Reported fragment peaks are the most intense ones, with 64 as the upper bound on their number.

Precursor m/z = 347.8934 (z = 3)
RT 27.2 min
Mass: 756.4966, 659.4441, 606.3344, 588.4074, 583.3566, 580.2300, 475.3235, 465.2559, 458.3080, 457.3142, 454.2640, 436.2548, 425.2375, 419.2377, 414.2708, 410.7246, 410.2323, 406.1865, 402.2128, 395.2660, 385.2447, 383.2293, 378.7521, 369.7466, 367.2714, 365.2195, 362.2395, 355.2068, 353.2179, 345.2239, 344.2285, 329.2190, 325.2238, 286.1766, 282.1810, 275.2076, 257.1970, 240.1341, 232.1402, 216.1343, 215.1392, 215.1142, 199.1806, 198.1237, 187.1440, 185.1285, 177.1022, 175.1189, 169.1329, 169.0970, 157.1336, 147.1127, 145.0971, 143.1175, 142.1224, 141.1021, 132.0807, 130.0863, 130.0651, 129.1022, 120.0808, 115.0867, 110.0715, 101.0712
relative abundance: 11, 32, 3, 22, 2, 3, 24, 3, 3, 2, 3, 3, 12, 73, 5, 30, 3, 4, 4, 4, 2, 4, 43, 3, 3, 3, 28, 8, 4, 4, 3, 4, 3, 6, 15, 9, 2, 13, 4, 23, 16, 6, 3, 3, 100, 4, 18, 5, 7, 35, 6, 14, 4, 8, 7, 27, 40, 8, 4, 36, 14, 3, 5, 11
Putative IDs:
1) TIAPALISKK, probability 0.99
Formula: C48H88N12O13 | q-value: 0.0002 | Protein: phosphopyruvate hydratase (ENO1, A0A3Q2IEM4) | Protein positions: 195-204 | Organism: Equus caballus | Measured neutral mass: 1040.658 Da | Residues whose order the peaks leave open: T1-I2
Peak identities: 147.1127 is y(1) | 275.2076 is y(2) | 362.2395 is y(3) | 475.3235 is y(4) | 588.4074 is y(5) | 659.4441 is y(6) | 756.4966 is y(7) | 378.7521 is y(7)^2 | 414.2708 is y(8)^2 | 215.1392 is b(2) | 286.1766 is b(3) | 383.2293 is b(4) | 454.2640 is b(5) | 129.1022 is y(1)-18 | 130.0863 is y(1)-17 | 257.1970 is y(2)-18 | 344.2285 is y(3)-18 | 457.3142 is y(4)-18 | 369.7466 is y(7)-18^2 | 365.2195 is b(4)-18 | 436.2548 is b(5)-18 | 187.1440 is a(2) | 141.1021 is internal AP-28 | 157.1336 is internal IA-28 | 169.0970 is internal AP | 185.1285 is internal IA | 198.1237 is internal SK-18 | 216.1343 is internal SK | 240.1341 is internal APA | 282.1810 is internal IAP | 329.2190 is internal ISK | 353.2179 is internal IAPA | 385.2447 is internal ALIS | 395.2660 is internal PALI

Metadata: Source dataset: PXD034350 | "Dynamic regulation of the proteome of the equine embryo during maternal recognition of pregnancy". Sample: Equus caballus. Digest: trypsin. The spectra come from Q Exactive HF, and fragmentation was by HCD.